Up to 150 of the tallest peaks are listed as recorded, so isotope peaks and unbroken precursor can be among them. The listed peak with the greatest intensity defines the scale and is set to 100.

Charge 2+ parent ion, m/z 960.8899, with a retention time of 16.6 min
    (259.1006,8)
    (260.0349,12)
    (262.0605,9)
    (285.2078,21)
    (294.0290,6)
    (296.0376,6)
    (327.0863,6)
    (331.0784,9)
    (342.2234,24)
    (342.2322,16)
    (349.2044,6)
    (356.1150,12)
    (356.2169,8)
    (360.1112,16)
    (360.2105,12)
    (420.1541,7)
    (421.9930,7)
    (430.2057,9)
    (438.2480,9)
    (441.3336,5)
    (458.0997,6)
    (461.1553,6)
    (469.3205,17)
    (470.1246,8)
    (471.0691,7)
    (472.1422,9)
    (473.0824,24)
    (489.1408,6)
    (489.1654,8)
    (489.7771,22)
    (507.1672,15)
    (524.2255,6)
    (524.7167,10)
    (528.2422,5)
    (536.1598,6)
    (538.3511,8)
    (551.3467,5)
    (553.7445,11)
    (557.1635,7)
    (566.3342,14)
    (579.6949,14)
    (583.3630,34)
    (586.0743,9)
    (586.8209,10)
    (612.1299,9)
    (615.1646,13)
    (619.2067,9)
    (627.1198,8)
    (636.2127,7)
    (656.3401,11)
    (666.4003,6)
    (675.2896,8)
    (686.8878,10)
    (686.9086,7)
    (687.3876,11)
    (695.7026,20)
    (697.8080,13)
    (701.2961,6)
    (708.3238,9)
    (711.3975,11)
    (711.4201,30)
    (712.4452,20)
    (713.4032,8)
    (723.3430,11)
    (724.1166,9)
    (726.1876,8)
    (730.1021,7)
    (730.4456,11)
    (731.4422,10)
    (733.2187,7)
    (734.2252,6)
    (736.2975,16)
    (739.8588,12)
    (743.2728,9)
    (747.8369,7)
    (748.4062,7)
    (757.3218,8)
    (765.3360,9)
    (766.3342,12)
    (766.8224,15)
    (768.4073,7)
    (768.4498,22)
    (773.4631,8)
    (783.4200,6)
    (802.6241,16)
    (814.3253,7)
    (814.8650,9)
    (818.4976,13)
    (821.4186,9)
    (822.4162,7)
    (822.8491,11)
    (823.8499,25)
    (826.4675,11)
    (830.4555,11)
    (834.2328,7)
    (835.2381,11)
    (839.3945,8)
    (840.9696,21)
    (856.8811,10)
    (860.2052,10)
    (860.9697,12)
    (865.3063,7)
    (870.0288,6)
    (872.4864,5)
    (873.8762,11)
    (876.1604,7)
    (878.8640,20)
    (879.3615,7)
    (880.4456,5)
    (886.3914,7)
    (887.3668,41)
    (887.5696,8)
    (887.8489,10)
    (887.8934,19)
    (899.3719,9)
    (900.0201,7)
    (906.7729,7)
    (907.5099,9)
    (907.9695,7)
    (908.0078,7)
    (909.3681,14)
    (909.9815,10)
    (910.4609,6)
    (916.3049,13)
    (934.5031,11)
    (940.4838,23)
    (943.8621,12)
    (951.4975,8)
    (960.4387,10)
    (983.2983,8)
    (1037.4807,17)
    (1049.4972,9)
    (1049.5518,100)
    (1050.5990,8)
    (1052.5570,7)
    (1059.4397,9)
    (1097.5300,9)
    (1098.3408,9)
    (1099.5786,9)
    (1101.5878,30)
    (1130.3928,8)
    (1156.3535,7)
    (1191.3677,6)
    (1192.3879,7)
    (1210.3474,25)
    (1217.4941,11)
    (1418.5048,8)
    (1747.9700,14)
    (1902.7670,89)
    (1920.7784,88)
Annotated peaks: [(507.1672, "y4"), (636.2127, "y5 +E"), (1210.3474, "y11"), (469.3205, "b4"), (583.3630, "b5 +N"), (711.4201, "b7 +GA"), (768.4498, "b8 +G"), (940.4838, "b10 +GD"), (765.3360, "b15(2+)"), (822.8491, "b16(2+) +D"), (887.3668, "b17(2+) +E"), (259.1006, "y2-H2O"), (733.2187, "y6-H2O"), (566.3342, "b5-NH3"), (1037.4807, "b11-H2O"), (814.3253, "b16-NH3(2+)"), (878.8640, "b17-NH3(2+)"), (1920.7784, "p"), (734.2252, "y6-H2O 13C"), (879.3615, "b17-NH3(2+) 13C")]
Best candidate: [Carbamidomethyl]-VKALNGAGGDDDDEDDEE
Estimated probability: 25%
Could also be: VK[Carbamidomethyl]ALNGAGGDDDDEDDEE - 10%
The peaks do not settle the modification site.

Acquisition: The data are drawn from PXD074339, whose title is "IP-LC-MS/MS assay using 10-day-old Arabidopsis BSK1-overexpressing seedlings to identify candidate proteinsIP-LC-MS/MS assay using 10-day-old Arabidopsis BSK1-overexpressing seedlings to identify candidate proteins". Source species: Arabidopsis thaliana. enzyme=trypsin. The instrument in this experiment was timsTOF Pro; ions were fragmented by CID.